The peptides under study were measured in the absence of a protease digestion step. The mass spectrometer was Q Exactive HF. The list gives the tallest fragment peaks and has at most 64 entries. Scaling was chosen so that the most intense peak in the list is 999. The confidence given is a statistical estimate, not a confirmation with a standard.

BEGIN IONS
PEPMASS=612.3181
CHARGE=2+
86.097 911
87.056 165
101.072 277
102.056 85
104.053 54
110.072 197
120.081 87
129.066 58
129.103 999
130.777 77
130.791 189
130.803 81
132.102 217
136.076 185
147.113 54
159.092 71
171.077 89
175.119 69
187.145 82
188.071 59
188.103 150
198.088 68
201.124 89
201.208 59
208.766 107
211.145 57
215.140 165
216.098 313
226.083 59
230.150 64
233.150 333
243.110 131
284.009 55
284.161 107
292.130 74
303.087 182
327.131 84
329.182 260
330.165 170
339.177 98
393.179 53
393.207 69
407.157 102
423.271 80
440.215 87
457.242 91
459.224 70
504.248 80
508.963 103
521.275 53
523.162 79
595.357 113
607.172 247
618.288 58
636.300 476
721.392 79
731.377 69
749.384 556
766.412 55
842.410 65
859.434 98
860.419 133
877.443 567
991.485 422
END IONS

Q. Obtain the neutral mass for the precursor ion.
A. 1222.622 Da, i.e. (m/z − 1.00728) × 2.

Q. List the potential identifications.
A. KTYQDIQNTI [0.99]

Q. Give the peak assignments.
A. y1 132.102, y2 233.150, b2 230.150, b4 521.275, b5 636.300, b6 749.384, b7 877.443, b8 991.485, y2-H2O 215.140, y3-H2O 329.182, y3-NH3 330.165, y4-H2O 457.242, b4-NH3 504.248, b5-H2O 618.288, b6-H2O 731.377, b7-H2O 859.434, b7-NH3 860.419, a6 721.392, NT-CO internal 188.103, NT-H2O internal 198.088, NT internal 216.098, QN internal 243.110, YQ internal 292.130, TYQ internal 393.179, YQD internal 407.157, imm(L/I) 86.097, imm(N) 87.056, imm(Q) 101.072, imm(Y) 136.076

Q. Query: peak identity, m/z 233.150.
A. m/z 233.150, ion y2, the last 2 residues (TI), charge 1+.